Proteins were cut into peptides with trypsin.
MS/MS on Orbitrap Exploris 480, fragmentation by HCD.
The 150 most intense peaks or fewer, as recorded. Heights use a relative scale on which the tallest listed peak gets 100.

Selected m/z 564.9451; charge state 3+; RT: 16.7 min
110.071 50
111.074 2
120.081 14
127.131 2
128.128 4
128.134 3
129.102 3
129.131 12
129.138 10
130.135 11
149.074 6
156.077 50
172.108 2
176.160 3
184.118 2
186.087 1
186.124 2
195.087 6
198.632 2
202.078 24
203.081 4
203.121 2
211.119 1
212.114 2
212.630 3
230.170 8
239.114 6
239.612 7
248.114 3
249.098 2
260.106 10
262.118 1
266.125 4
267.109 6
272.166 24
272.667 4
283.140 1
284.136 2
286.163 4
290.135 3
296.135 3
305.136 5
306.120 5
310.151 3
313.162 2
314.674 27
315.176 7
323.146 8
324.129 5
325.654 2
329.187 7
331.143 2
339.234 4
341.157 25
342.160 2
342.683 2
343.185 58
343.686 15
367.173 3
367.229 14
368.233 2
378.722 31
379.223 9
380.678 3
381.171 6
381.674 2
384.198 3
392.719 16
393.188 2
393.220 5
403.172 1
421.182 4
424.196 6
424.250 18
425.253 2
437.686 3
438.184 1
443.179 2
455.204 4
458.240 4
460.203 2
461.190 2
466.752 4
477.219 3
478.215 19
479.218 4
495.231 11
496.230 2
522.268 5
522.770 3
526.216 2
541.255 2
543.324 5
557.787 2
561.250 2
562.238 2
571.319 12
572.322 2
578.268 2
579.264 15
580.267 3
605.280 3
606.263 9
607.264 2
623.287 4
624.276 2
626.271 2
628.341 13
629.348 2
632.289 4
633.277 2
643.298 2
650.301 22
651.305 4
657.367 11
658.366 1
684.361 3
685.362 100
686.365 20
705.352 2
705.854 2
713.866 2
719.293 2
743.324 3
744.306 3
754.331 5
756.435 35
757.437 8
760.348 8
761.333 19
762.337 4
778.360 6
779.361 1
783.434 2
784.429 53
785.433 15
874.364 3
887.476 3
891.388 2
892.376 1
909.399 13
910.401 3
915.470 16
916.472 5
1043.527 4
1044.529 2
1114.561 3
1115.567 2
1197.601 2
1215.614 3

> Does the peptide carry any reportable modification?
Yes, a TMT 6/10/11-plex tag on the N-terminus.

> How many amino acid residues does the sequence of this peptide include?
14 residues long.

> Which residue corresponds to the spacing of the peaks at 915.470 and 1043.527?
Observed difference: 128.057. Matching residue: glutamine (Q). Residue mass: 128.059.

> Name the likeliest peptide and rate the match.
[TMT6plex]-HGFGGVMQATHGQH
ID confidence: firm

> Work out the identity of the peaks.
y1 = 156.077 | y2 = 284.136 | y3 = 341.157 | y4 = 478.215 | y4++ = 239.612 | y5 = 579.264 | y5++ = 290.135 | y6 = 650.301 | y6++ = 325.654 | y7 = 778.360 | y8 = 909.399 | y8++ = 455.204 | b1 = 367.229 | b1++ = 184.118 | b2 = 424.250 | b2++ = 212.630 | b3 = 571.319 | b3++ = 286.163 | b4 = 628.341 | b4++ = 314.674 | b5 = 685.362 | b5++ = 343.185 | b6 = 784.429 | b6++ = 392.719 | b7 = 915.470 | b7++ = 458.240 | b8 = 1043.527 | b8++ = 522.268 | b9 = 1114.561 | b9++ = 557.787 | b10 = 1215.614 | b12++ = 705.352 | y2-H2O = 266.125 | y2-NH3 = 267.109 | y3-H2O = 323.146 | y3-NH3 = 324.129 | y4-H2O = 460.203 | y4-NH3 = 461.190 | y5-H2O = 561.250 | y5-NH3 = 562.238 | y6-H2O = 632.289 | y6-NH3 = 633.277 | y7-H2O = 760.348 | y7-NH3 = 761.333 | y7-H2O++ = 380.678 | y7-NH3++ = 381.171 | y8-H2O = 891.388 | y8-NH3 = 892.376 | b10-H2O = 1197.601 | a1 = 339.234 | a3 = 543.324 | a5 = 657.367 | a6 = 756.435 | a7 = 887.476 | GQ internal = 186.087 | HG internal = 195.087 | TH-CO internal = 211.119 | TH internal = 239.114 | MQ internal = 260.106 | GFG internal = 262.118 | THG internal = 296.135 | ATH internal = 310.151 | MQA internal = 331.143 | ATHG internal = 367.173 | THGQ internal = 424.196 | H immonium = 110.071 | F immonium = 120.081 | intact tag = 230.170 | reporter ion = 127.131 | reporter ion = 128.128 | reporter ion = 128.134 | reporter ion = 129.131 | reporter ion = 129.138 | reporter ion = 130.135 | H immonium 13C = 111.074 | b4++ 13C = 315.176 | y3 13C = 342.160 | b5++ 13C = 343.686 | b1 13C = 368.233 | y7-NH3++ 13C = 381.674 | b6++ 13C = 393.220 | b2 13C = 425.253 | y4 13C = 479.218 | b8++ 13C = 522.770 | b3 13C = 572.322 | y5 13C = 580.267 | b4 13C = 629.348 | y6 13C = 651.305 | a5 13C = 658.366 | b5 13C = 686.365 | b12++ 13C = 705.854 | a6 13C = 757.437 | y7-NH3 13C = 762.337 | y7 13C = 779.361 | b6 13C = 785.433 | y8 13C = 910.401 | b7 13C = 916.472 | b8 13C = 1044.529 | b9 13C = 1115.567